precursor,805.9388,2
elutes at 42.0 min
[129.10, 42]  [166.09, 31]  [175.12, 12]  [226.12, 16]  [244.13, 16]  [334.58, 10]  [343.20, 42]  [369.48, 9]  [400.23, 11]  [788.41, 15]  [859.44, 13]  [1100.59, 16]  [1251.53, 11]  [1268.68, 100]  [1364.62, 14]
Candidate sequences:
1. KDVPAGALAMSVAPQR: 90%
PTMs: none | Molecular formula: C69H119N21O21S | Calculated mass: 1609.8610 Da | Error: +1.3 ppm | Matched intensity: 67% | Bond coverage: 7 of 15 | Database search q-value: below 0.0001 | Neutral mass: 1609.863 Da | Residues whose order the peaks leave open: K1-D2, P4-A5, G6-L8, M10-A13, P14-Q15
Labelled peaks:
[129.10, 42][n/a]  [166.09, 31][n/a]  [175.12, 12][y1+]  [226.12, 16][b2-H2O+]  [244.13, 16][b2+]  [334.58, 10][n/a]  [343.20, 42][b3+]  [369.48, 9][n/a]  [400.23, 11][y3+]  [788.41, 15][y7+]  [859.44, 13][y8+]  [1100.59, 16][y11+]  [1251.53, 11][n/a]  [1268.68, 100][y13+]  [1364.62, 14][n/a]

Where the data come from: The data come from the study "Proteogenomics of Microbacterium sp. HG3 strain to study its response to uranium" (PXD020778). Species of origin: Microbacterium sp. The sample: strain: HG3. Digestion protease: trypsin. Instrument = Q Exactive HF.